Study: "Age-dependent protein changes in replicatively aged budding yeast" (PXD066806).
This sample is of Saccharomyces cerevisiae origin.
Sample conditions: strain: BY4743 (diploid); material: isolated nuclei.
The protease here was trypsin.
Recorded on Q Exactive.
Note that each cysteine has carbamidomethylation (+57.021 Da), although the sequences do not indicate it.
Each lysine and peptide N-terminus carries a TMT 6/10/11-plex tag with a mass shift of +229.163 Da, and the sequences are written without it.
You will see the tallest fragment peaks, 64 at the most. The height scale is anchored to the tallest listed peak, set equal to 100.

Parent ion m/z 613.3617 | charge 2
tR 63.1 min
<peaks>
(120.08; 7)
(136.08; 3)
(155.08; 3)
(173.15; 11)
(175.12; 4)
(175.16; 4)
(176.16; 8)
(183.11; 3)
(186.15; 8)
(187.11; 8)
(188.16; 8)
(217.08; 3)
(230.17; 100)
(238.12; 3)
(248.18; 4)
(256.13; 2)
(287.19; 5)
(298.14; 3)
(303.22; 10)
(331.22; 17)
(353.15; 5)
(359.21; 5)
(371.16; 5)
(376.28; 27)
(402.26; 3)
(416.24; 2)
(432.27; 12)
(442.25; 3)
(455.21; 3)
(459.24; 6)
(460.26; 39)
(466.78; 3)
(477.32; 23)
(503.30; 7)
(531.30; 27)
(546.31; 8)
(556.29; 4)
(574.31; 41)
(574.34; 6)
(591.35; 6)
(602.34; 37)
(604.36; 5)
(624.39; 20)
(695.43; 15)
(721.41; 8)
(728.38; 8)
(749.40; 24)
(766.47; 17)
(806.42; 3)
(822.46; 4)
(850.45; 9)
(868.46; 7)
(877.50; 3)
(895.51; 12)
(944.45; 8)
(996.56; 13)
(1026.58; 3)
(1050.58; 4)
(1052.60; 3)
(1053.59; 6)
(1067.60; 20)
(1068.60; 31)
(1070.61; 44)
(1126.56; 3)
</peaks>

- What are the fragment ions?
  376.28  y1 +K
477.32  y2 +T
624.39  y3 +F
695.43  y4 +A
766.47  y5 +A
895.51  y6 +E
331.22  b1 +T
460.26  b2 +E
531.30  b3 +A
602.34  b4 +A
749.40  b5 +F
850.45  b6 +T
877.50  y6-H2O
442.25  b2-H2O
303.22  a1
432.27  a2
503.30  a3
574.34  a4
721.41  a5
822.46  a6
604.36  precursor-H2O++
120.08  imm(F)
230.17  cleaved tag

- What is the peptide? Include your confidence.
  * TEAAFTK (secure, 99%)

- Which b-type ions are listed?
  b1, b2, b3, b4, b5 and b6.

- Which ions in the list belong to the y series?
  y1, y2, y3, y4, y5 and y6.

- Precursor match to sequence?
  Computed m/z 613.3633, giving -2.6 ppm error.

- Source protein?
  Large ribosomal subunit protein uL4A (RPL4A, P10664), residues 251 to 257 (other genes whose proteins hold it: 1).